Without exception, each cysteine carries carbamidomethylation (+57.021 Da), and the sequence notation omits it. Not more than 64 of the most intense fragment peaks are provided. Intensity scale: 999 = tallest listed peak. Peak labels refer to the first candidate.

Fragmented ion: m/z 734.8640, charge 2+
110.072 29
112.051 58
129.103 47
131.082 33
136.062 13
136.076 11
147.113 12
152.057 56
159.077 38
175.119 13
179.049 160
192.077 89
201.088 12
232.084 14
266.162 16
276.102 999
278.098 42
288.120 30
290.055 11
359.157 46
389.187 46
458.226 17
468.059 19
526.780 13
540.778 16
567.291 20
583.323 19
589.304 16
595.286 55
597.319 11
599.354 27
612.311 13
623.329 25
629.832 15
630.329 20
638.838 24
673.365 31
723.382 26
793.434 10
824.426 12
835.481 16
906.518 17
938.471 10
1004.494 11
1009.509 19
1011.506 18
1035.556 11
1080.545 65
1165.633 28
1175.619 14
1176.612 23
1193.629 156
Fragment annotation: 179.05: y1 +C | 276.10: y2 +P | 389.19: y3 +L | 1011.51: y9 | 159.08: b2 +SA | 288.12: b3 +E | 359.16: b4 +A | 458.23: b5 +V | 595.29: b6 +H | 723.38: b7 +K | 824.43: b8 +T | 938.47: b9 +N | 1009.51: b10 +A | 1080.55: b11 +A | 540.78: b11++ | 1193.63: b12 +L | 597.32: b12++ | 1175.62: b12-H2O | 1176.61: b12-NH3 | 131.08: a2 | 567.29: a6 | 1165.63: a12 | 201.09: internal-AE | 266.16: internal-HK | 110.07: imm H
Call: SAEAVHKTNAALPC
Assignment confidence: 0.99
Other candidates: none
Chemical formula: C61H101N19O21S | Precursor mass error: -0.4 ppm | Share of listed intensity explained: 74% | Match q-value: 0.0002 | Order not fixed by the main ion series: S1-A2

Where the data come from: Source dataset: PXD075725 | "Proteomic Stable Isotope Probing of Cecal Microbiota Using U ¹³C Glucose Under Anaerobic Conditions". Recorded for this sample: organism: mouse cecal microbiota; treatment: 100% U-13C glucose labelling; medium: deoxygenated M9 medium with 0.3 g/L sodium thioglycolate; setting: anaerobic incubation. Digestion enzyme: trypsin. Fragmentation was carried out by HCD, with Orbitrap Fusion Lumos as the instrument.